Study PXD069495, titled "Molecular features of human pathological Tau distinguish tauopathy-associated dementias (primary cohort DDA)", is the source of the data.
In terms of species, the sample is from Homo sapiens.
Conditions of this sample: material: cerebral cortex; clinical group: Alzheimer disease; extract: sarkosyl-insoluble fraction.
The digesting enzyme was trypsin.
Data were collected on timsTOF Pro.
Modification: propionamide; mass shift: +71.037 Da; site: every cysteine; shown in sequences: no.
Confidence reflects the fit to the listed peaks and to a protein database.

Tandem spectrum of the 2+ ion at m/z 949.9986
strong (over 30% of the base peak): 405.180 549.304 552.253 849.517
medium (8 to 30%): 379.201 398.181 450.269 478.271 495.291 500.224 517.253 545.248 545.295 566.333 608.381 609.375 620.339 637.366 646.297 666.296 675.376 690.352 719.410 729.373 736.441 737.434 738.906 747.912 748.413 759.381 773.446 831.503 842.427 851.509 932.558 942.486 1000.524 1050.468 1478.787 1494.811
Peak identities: b(4)-NH3 at 379.201; internal PWN at 398.181; y(4) at 405.180; b(5)-NH3 at 478.271; b(5) at 495.291; internal PWNF at 545.248; b(6)-NH3 at 549.304; y(5) at 552.253; b(6) at 566.333; a(7) at 609.375; b(7)-NH3 at 620.339; b(7) at 637.366; y(6) at 666.296; b(8)-NH3 at 719.410; b(8) at 736.441; b(9)-H2O at 831.503; b(9) at 849.517; b(10)-H2O at 932.558; y(9) at 1050.468; b(14) at 1494.811
Match: QPIGVAAVITPWNFPSAM [90%]
Theoretical neutral mass: 1897.9760 Da
Error: +3.5 ppm
Intensity explained: 67%
Bonds covered: 8 of 17
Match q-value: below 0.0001
Neutral mass: 1897.983 Da
Peptide ends: one end was not made by the enzyme
Residues the ladder does not order: Q1-V5, T10-W12, P15-M18